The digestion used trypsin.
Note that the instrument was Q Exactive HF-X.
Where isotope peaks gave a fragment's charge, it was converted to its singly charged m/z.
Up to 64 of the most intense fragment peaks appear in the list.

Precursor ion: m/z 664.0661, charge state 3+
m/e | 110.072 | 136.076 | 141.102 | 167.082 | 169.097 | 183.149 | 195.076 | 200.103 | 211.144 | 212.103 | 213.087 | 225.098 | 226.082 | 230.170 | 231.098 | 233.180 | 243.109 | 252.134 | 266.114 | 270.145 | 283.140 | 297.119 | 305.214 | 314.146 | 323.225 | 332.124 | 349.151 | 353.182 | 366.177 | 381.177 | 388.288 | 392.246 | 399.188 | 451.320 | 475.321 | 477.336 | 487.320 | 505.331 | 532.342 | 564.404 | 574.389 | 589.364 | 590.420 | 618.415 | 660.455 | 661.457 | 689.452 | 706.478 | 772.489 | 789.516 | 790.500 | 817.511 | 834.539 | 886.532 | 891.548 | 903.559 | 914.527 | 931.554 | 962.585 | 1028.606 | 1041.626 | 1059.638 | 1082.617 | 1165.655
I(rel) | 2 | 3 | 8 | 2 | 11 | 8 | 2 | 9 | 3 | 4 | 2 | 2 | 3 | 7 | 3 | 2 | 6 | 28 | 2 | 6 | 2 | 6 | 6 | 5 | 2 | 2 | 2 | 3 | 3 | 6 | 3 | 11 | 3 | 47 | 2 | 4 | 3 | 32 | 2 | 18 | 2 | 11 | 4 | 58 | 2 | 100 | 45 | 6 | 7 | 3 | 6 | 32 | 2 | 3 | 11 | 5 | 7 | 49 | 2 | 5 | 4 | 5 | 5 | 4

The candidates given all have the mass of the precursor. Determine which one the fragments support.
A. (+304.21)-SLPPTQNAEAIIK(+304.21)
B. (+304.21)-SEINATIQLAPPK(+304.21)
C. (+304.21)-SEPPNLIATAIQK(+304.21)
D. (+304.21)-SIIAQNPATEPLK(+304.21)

D
Matched b and y ions per candidate: 4 for A, 2 for B, 2 for C and 14 for D.

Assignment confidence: 0.99
Fragment matches: 141.10 -> PA-CO internal; 169.10 -> PA internal; 183.15 -> PL-CO internal; 200.10 -> AQ internal; 211.14 -> PL internal; 212.10 -> NP internal; 213.09 -> TE-H2O internal; 231.10 -> TE internal; 243.11 -> QN internal; 252.13 -> PAT-H2O internal; 270.15 -> PAT internal; 283.14 -> NPA internal; 305.21 -> whole tag; 314.15 -> AQN internal; 392.25 -> b1; 399.19 -> PATE internal; 451.32 -> y1; 477.34 -> a2; 487.32 -> b2-H2O; 505.33 -> b2; 564.40 -> y2; 590.42 -> a3; 618.42 -> b3; 661.46 -> y3; 689.45 -> b4; 772.49 -> y4-H2O; 789.52 -> a5; 790.50 -> y4; 817.51 -> b5; 891.55 -> y5; 903.56 -> a6; 914.53 -> b6-NH3; 931.55 -> b6; 962.59 -> y6; 1028.61 -> b7; 1041.63 -> y7-H2O; 1059.64 -> y7; 1082.62 -> b8-NH3